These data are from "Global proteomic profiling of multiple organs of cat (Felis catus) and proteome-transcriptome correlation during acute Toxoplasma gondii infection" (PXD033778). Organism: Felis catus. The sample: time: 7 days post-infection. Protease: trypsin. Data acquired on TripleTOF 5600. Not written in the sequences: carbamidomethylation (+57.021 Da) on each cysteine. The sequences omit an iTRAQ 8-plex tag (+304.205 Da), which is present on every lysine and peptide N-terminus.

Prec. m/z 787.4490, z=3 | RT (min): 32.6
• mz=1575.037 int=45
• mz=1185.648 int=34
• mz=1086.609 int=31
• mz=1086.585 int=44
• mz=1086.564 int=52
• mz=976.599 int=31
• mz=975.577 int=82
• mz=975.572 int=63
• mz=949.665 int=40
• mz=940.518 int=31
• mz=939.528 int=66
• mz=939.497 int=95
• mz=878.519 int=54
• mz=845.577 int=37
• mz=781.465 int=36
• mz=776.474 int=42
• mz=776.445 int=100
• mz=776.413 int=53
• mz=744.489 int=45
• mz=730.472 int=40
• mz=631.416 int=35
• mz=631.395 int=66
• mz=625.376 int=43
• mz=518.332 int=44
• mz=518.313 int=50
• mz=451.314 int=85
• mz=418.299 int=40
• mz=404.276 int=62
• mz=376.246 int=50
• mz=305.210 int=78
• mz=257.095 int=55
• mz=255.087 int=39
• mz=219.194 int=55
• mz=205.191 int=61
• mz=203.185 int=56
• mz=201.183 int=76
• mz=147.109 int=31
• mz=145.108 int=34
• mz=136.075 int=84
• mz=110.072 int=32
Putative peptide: ALGTEYFVVTPPGVSSK
Confidence: 99%
Share of listed intensity explained: 38%; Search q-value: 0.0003; Source protein: VWFD domain-containing protein (FCGBP, A0ABI8AHQ9); Position in protein: 183-199; Species: Felis catus; Observed mass: 2359.325 Da
Annotated peaks: 776.45: b5 | 939.50: b6 | 451.31: y1 | 136.08: imm. Y | 975.58: y7 | 305.21: tag ion | 878.52: y6 | 376.25: b1 | 1086.59: b7 | 625.38: y3 | 781.47: y5 | 1185.65: b8